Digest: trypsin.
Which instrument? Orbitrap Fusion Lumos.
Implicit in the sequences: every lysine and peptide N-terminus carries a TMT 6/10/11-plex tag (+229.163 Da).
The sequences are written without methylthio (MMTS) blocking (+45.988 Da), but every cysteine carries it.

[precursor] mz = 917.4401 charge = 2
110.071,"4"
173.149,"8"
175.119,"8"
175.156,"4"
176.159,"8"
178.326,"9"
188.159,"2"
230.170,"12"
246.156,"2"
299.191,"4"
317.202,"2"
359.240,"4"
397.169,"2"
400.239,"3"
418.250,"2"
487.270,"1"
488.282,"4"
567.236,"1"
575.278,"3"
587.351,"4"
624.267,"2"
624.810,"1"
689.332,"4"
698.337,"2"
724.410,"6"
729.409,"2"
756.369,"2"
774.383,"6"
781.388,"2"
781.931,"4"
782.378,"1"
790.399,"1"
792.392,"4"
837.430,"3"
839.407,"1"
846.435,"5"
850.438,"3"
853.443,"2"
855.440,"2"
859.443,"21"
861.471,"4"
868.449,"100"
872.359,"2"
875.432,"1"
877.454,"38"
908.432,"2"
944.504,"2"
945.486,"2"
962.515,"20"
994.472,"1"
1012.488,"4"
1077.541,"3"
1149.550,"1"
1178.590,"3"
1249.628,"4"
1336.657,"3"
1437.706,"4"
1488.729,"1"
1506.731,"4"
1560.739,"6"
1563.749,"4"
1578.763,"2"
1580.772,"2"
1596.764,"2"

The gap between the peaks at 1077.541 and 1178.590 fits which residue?
The interval measures 101.049 and matches threonine (T), residue mass 101.048.

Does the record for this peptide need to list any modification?
Yes. Present: phosphorylation on S1.

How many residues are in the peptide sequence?
Peptide length = 14 residues.

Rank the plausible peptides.
  S(ph)TSATDTHHVELAR (high)

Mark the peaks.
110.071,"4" [imm(H)]
173.149,"8" [none]
175.119,"8" [y1]
175.156,"4" [none]
176.159,"8" [none]
178.326,"9" [none]
188.159,"2" [none]
230.170,"12" [tag ion]
246.156,"2" [y2]
299.191,"4" [none]
317.202,"2" [none]
359.240,"4" [y3]
397.169,"2" [b1]
400.239,"3" [b2-H3PO4]
418.250,"2" [none]
487.270,"1" [b3-H3PO4]
488.282,"4" [y4]
567.236,"1" [b3-H2O]
575.278,"3" [b9-H3PO4++]
587.351,"4" [y5]
624.267,"2" [b9++]
624.810,"1" [b10-H3PO4++]
689.332,"4" [b11-H3PO4++]
698.337,"2" [none]
724.410,"6" [y6]
729.409,"2" [none]
756.369,"2" [none]
774.383,"6" [b6-H3PO4]
781.388,"2" [b13-H3PO4++]
781.931,"4" [none]
782.378,"1" [none]
790.399,"1" [none]
792.392,"4" [none]
837.430,"3" [none]
839.407,"1" [none]
846.435,"5" [none]
850.438,"3" [none]
853.443,"2" [none]
855.440,"2" [none]
859.443,"21" [none]
861.471,"4" [y7]
868.449,"100" [prec-H3PO4++]
872.359,"2" [b6]
875.432,"1" [b7-H3PO4]
877.454,"38" [none]
908.432,"2" [prec-H2O++]
944.504,"2" [y8-H2O]
945.486,"2" [y8-NH3]
962.515,"20" [y8]
994.472,"1" [none]
1012.488,"4" [b8-H3PO4]
1077.541,"3" [y9]
1149.550,"1" [b9-H3PO4]
1178.590,"3" [y10]
1249.628,"4" [y11]
1336.657,"3" [y12]
1437.706,"4" [y13]
1488.729,"1" [none]
1506.731,"4" [none]
1560.739,"6" [none]
1563.749,"4" [none]
1578.763,"2" [none]
1580.772,"2" [none]
1596.764,"2" [none]